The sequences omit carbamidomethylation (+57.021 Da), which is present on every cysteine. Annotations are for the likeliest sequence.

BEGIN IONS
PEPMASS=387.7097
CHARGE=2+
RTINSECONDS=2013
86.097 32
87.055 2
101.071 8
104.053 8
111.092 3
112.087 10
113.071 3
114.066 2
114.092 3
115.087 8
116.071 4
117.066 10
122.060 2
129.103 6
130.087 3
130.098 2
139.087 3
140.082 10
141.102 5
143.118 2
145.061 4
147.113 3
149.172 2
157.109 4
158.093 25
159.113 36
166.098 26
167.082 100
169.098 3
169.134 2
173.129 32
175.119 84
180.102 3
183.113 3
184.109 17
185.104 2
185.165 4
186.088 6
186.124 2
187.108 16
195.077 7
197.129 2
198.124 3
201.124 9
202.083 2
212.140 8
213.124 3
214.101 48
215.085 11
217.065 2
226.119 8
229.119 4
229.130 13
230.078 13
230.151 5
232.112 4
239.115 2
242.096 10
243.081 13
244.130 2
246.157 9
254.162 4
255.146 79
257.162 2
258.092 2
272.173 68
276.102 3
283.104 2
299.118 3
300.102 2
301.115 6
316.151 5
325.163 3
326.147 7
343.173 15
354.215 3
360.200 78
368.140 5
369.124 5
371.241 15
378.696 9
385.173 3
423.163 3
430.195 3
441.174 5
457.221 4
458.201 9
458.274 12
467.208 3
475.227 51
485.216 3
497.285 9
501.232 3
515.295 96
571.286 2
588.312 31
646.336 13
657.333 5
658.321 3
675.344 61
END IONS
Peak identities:
mz,ion
86.097,imm(L/I)
87.055,imm(N)
112.087,imm(R-NH3)
157.109,y1-H2O
158.093,y1-NH3
159.113,a2
169.098,b2-H2O
175.119,y1
187.108,b2
229.130,y2-NH3
246.157,y2
301.115,internal DNA
316.151,internal SID
343.173,y3-NH3
360.200,y3
430.195,internal SIDN
457.221,y4-H2O
458.201,y4-NH3
475.227,y4
571.286,y5-NH3
588.312,y5
657.333,y6-H2O
658.321,y6-NH3
675.344,y6
Leading candidate: VSIDNAR
Match probability: 0.99
Chemical formula: C31H55N11O12
Intensity explained: 39%
Protein: DNA gyrase subunit B (gyrB, D5RE78)
Species: Fusobacterium nucleatum
Looks chimeric with: QMGSVPR, charge 2, m/z 387.70; its peaks: y2 272.173, y3 371.241, y4 458.274, y5 515.295, y6 646.336

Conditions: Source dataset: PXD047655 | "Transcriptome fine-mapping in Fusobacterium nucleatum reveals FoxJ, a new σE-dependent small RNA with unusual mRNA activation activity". The biological material was derived from Fusobacterium nucleatum subsp. nucleatum ATCC 23726. Conditions of this sample: strain: ATCC 23726; material: cells; genome: NZ_CP028109.1. The digesting enzyme was trypsin. MS2 spectra: HCD, acquired on Orbitrap Fusion.